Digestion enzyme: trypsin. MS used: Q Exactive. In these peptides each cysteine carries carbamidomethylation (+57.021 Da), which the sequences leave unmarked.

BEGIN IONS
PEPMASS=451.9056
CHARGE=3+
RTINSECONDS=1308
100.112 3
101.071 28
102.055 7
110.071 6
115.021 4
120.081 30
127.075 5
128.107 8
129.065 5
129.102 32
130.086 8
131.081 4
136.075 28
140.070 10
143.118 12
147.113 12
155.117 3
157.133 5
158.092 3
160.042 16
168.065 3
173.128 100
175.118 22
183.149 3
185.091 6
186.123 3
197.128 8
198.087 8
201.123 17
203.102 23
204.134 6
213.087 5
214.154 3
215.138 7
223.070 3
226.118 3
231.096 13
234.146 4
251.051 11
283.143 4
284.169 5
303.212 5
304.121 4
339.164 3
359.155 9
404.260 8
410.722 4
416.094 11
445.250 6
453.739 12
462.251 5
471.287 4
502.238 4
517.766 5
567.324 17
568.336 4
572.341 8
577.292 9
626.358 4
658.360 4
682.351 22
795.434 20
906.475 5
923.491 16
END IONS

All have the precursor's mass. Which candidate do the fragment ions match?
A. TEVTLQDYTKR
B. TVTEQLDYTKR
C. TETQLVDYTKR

B

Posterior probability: 99%
Assigned peaks:
101.071	imm Q
102.055	imm E
136.075	imm Y
158.092	y1-NH3+
173.128	a2+
175.118	y1+
201.123	b2+
203.102	int. TE-CO
213.087	int. TE-H2O
231.096	int. TE
284.169	y4++
303.212	y2+
359.155	int. TEQ
404.260	y3+
453.739	y7-NH3++
462.251	y7++
517.766	y8-H2O++
567.324	y4+
577.292	y9++
682.351	y5+
795.434	y6+
923.491	y7+